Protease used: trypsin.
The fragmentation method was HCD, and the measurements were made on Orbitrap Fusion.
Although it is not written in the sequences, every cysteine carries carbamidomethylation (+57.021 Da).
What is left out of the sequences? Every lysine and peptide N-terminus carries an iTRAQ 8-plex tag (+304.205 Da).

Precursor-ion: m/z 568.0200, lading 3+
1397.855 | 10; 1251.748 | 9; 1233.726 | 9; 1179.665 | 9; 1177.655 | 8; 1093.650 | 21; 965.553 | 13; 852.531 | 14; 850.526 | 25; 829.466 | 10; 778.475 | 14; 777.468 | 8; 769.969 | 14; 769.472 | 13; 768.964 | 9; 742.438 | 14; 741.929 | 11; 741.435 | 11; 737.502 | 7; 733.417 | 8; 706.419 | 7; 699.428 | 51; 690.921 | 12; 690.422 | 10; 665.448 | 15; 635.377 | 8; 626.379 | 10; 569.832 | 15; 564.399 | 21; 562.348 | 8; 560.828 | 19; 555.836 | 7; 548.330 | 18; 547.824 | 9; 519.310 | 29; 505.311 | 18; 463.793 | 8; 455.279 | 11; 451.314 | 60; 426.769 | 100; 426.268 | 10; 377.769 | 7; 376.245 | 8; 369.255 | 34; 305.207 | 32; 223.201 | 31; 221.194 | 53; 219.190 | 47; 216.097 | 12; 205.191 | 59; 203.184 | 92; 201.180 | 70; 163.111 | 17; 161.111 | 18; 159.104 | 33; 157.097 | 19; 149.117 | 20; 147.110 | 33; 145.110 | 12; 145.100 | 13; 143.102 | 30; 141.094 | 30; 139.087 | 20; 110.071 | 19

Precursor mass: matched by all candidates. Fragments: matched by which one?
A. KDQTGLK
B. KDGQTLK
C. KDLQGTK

Option B: KDGQTLK.

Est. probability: 99%
Interpreted peaks: {"b1++": 369.255, "b2++": 426.769, "y1": 451.314, "b3++": 455.279, "b4++": 519.310, "b5-H2O++": 560.828, "p-NH3+++": 562.348, "y2": 564.399, "b5++": 569.832, "b6++": 626.379, "y3": 665.448, "b1": 737.502, "y5": 850.526, "b2": 852.531, "y6": 965.553, "b6-H2O": 1233.726, "b6": 1251.748}